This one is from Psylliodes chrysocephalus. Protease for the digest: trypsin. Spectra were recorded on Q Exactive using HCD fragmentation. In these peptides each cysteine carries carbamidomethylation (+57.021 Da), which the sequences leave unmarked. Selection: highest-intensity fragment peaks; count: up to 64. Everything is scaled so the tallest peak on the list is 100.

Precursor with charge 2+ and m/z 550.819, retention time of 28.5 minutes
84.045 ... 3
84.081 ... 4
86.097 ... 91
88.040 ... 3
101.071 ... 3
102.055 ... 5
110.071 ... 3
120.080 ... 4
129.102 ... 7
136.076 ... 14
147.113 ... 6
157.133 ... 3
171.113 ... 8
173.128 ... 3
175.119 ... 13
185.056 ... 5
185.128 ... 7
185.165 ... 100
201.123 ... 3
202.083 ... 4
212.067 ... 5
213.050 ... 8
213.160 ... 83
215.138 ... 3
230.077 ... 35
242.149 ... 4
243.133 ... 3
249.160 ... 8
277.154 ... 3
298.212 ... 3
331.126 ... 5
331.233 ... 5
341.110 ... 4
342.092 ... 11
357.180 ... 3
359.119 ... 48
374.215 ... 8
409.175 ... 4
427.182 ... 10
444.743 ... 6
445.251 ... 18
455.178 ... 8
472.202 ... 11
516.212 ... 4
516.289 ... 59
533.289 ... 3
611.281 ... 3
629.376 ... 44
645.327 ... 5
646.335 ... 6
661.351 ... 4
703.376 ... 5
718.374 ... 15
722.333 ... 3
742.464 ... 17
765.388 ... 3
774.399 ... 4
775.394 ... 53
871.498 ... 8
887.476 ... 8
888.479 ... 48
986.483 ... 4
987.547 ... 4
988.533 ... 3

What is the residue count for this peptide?
It has 12 residues.

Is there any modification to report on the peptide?
Negative.

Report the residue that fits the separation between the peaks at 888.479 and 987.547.
A difference of 99.068 is observed; it matches valine (V), residue mass 99.068.

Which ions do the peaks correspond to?
147.113 [y1], 331.233 [y3], 533.289 [y5], 661.351 [y7], 718.374 [y8], 775.394 [y9], 888.479 [y10], 444.743 [y10(2+)], 987.547 [y11], 213.160 [b2], 129.102 [y1-H2O], 185.165 [a2], 157.133 [internal-AI-CO], 171.113 [internal-IG], 185.128 [internal-AI], 331.126 [internal-GASD], 84.081 [imm K-NH3], 86.097 [imm L/I], 88.040 [imm D]

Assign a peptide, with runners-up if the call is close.
#1 IVIGGGASDAIK | confident

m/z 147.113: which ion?
At m/z 147.113 the ion is y1, which denotes the last residue (K), charge 1+.

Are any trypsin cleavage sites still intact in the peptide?
No.

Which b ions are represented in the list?
b2.

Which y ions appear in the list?
y1, y3, y5, y7, y8, y9, y10 and y11.